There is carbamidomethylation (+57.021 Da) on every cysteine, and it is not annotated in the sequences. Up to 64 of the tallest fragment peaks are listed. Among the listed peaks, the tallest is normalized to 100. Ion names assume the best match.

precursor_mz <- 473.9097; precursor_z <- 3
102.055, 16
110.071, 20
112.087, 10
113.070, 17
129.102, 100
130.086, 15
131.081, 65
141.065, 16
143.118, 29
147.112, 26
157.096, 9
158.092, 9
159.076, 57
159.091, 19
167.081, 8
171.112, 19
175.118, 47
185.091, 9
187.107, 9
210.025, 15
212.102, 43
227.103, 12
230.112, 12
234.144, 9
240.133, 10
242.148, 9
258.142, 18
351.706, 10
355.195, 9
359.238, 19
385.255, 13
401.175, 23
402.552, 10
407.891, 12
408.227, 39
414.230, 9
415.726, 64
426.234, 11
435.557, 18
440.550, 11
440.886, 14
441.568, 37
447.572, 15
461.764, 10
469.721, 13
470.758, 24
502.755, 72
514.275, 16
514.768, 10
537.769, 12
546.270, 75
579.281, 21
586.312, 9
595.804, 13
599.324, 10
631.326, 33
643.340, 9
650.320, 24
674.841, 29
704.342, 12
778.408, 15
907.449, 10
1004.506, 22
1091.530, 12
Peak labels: 102.055 [imm(E)], 129.102 [y1-H2O], 130.086 [y1-NH3], 131.081 [a2], 141.065 [b2-H2O], 143.118 [int(AV-CO)], 147.112 [y1], 157.096 [int(SP-CO)], 159.076 [b2], 159.091 [y3-H2O^2], 167.081 [int(SP-H2O)], 171.112 [int(AV)], 185.091 [int(SP)], 187.107 [int(VS)], 212.102 [b3-H2O], 227.103 [int(PE)], 230.112 [b3], 234.144 [y2], 240.133 [int(EK-H2O)], 258.142 [int(EK)], 355.195 [int(PEK)], 426.234 [int(PEKA)], 470.758 [y9-CH4SO^2], 502.755 [y9^2], 514.275 [y10-CH4SO^2], 514.768 [y10-CH4SO^2+i], 546.270 [y10^2], 579.281 [y5], 586.312 [y6-CH4SO], 595.804 [y11^2], 599.324 [y12-CH4SO^2], 631.326 [y12^2], 650.320 [y6], 674.841 [y13^2], 778.408 [y7], 907.449 [y8], 1004.506 [y9], 1091.530 [y10]
Candidates: {"ASAVSPEKAPM[+15.9949]TSK": 0.99}
Elemental formula: C59H102N16O22S; Calculated monoisotopic mass: 1418.7075 Da; Bonds covered: 11 of 13; Source protein: Treacle protein (Tcof1, O08784); Species: Mus musculus; Measured neutral mass: 1418.707 Da; Order not shown by the fragments: P10-T12

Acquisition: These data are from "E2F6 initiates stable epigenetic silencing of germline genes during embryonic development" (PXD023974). The sample analysed here came from Mus musculus. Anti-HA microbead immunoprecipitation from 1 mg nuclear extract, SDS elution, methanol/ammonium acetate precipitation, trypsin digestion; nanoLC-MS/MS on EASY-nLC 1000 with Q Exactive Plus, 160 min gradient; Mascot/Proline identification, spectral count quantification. Sample conditions: strain: E14TG2a embryonic stem cells; material: nuclear extract; genotype: control (no tagged E2F6); treatment: anti-HA immunoprecipitation. The mass spectrometer was Q Exactive Plus.